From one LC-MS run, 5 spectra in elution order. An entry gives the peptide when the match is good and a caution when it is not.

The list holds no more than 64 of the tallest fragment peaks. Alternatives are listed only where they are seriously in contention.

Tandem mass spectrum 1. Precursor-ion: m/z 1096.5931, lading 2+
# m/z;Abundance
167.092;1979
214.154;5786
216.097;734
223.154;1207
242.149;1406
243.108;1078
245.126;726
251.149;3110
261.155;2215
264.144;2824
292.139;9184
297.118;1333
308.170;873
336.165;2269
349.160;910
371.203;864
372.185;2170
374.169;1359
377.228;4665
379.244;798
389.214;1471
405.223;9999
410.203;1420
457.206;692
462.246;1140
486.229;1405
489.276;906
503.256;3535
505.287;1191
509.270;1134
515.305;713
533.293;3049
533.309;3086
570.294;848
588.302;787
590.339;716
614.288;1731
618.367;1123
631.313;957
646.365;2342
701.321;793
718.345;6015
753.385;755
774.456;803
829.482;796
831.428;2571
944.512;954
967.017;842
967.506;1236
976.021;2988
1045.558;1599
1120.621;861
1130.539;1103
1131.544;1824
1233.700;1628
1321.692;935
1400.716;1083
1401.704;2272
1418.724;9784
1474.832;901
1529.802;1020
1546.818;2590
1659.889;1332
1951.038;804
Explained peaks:
mz,ion
261.155,y3 +GGK
389.214,y4 +Q
503.256,y5 +N
631.313,y6 +Q
718.345,y7 +S
831.428,y8 +L
944.512,y9 +L
1045.558,y10 +T
1418.724,y13 +PFE
1546.818,y14 +K
1659.889,y15 +L
1951.038,y18 +PGH
976.021,y18++
242.149,b2 +[Carbamidomethyl]-AL
646.365,b6
774.456,b7 +K
1474.832,b13
371.203,y4-H2O
372.185,y4-NH3
486.229,y5-NH3
614.288,y6-NH3
701.321,y7-NH3
1400.716,y13-H2O
1401.704,y13-NH3
1529.802,y14-NH3
967.017,y18-H2O++
967.506,y18-NH3++
214.154,a2
618.367,a6
216.097,internal-SQ
223.154,internal-HL-CO
243.108,internal-QN
245.126,internal-PF
251.149,internal-HL
292.139,internal-PGH
308.170,internal-GHL
374.169,internal-PFE
379.244,internal-HLK
405.223,internal-LPGH
588.302,internal-PFETL
Suggested sequence: [Carbamidomethyl]-ALPGHLKPFETLLSQNQGGK [moderate]

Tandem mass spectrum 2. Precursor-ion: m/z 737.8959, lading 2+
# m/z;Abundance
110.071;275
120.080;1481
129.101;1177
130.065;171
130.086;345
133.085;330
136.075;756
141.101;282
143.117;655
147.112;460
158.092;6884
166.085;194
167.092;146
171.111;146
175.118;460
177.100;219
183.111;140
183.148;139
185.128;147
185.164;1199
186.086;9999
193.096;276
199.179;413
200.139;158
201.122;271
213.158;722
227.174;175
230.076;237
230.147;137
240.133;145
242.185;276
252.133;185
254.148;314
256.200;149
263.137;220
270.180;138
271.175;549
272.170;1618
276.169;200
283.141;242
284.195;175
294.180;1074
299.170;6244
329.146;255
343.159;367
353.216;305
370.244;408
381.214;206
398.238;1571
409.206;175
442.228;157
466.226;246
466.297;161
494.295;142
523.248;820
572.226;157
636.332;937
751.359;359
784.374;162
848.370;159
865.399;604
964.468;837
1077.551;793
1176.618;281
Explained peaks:
mz,ion
147.112,y1 +K
294.180,y2 +F
409.206,y3 +D
466.226,y4 +G
523.248,y5 +G
636.332,y6 +L
751.359,y7 +D
865.399,y8 +N
964.468,y9 +V
1077.551,y10 +I
1176.618,y11 +V
186.086,b2 +[Carbamidomethyl]-GA
299.170,b3 +L
398.238,b4 +V
129.101,y1-H2O
130.086,y1-NH3
276.169,y2-H2O
848.370,y8-NH3
158.092,a2
271.175,a3
370.244,a4
143.117,internal-LG-CO
171.111,internal-LG
185.128,internal-AL
185.164,internal-LV-CO
213.158,internal-LV
230.076,internal-ND
284.195,internal-ALV
329.146,internal-VND
343.159,internal-NDL
442.228,internal-IVND
120.080,imm F
Suggested sequence: [Carbamidomethyl]-GALVIVNDLGGDFK [moderate]

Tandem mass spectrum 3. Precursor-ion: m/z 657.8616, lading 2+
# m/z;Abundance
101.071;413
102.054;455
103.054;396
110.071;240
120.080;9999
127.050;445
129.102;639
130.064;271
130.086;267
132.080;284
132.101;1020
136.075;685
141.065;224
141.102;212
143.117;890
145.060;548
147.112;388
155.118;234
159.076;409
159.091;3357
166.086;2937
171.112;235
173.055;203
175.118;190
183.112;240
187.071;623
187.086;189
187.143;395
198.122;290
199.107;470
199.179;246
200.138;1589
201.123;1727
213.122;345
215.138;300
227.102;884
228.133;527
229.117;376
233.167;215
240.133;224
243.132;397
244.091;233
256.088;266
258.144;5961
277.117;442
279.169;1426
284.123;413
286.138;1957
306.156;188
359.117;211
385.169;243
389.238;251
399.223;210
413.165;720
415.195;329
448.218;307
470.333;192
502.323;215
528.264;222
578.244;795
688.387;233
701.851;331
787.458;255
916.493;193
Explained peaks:
mz,ion
147.112,y1 +K
389.238,y3 +LE
502.323,y4 +I
688.387,y6 +AD
787.458,y7 +V
916.493,y8 +E
173.055,b1 +[Carbamidomethyl]-D
286.138,b2 +L
399.223,b3 +L
528.264,b4 +E
129.102,y1-H2O
130.086,y1-NH3
145.060,a1
258.144,a2
102.054,imm E
Suggested sequence: [Carbamidomethyl]-DLLEVADILEK [moderate]

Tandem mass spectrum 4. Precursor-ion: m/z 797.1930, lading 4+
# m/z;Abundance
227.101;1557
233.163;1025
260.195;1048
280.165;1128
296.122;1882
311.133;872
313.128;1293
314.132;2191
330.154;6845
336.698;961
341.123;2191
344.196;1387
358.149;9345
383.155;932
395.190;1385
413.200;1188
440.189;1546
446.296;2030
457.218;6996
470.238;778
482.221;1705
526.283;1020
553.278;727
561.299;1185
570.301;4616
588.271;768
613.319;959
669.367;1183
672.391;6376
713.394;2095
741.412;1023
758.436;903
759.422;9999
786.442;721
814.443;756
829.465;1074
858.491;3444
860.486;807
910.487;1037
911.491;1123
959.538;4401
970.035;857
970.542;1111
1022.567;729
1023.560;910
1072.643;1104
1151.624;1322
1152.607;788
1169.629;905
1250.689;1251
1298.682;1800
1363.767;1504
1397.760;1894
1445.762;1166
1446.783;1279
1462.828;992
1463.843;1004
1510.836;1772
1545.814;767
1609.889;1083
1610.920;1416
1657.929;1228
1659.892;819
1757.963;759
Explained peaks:
mz,ion
260.195,y2 +LK
446.296,y4 +SV
672.391,y6 +PE
336.698,y6++
759.422,y7 +S
858.491,y8 +V
959.538,y9 +T
358.149,b2 +[Carbamidomethyl]-NW
457.218,b3 +V
570.301,b4 +L
669.367,b5 +V
910.487,b15++
741.412,y7-H2O
341.123,b2-NH3
440.189,b3-NH3
553.278,b4-NH3
1397.760,b11-H2O
330.154,a2
227.101,internal-PE
296.122,internal-SPE-H2O
314.132,internal-SPE
413.200,internal-VSPE
526.283,internal-PESVL
Suggested sequence: [Carbamidomethyl]-NWVLVEKARVYYIAGFFLTVSPESVLK [very weak]

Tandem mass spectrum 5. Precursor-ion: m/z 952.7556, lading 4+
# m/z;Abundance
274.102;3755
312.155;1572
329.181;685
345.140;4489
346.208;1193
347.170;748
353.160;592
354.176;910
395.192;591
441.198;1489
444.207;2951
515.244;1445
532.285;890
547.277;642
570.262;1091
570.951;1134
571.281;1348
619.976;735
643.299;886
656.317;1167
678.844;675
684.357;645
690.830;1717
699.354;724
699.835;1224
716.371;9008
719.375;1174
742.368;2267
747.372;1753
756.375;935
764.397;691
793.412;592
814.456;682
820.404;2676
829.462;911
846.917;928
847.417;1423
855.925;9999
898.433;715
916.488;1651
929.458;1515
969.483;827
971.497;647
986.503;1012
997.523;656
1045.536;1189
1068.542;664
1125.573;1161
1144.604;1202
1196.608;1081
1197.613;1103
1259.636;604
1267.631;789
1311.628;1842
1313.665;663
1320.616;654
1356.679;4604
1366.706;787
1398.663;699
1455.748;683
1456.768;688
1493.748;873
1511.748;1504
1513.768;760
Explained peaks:
mz,ion
346.208,y3 +AQK
532.285,y4 +W
716.371,y6 +PS
829.462,y7 +L
916.488,y8 +S
1045.536,y9 +E
1144.604,y10 +V
1259.636,y11 +D
1356.679,y12 +P
678.844,y12++
1455.748,y13 +V
274.102,b2 +[Carbamidomethyl]-SE
345.140,b3 +A
444.207,b4 +V
515.244,b5 +A
643.299,b6 +Q
742.368,b7 +V
1125.573,b10 +FVH
1311.628,b12 +GE
656.317,b12++
1398.663,b13 +S
699.835,b13++
1511.748,b14 +L
756.375,b14++
820.404,b15++ +Q
855.925,b16++ +A
929.458,b17++ +F
329.181,y3-NH3
699.354,y6-NH3
719.375,y13-H2O++
690.830,b13-H2O++
1493.748,b14-H2O
747.372,b14-H2O++
846.917,b16-H2O++
847.417,b16-NH3++
312.155,internal-VPD
347.170,internal-QAF
441.198,internal-PDVE
Suggested sequence: [Carbamidomethyl]-SEAVAQVFVHGESLQAFLIAVVVPDVESLPSWAQK [moderate]

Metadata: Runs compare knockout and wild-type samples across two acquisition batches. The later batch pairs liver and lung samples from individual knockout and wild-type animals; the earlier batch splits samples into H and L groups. Sample details: genotype: wild type. Proteins were proteolysed with trypsin. MS2 fragmentation method: HCD.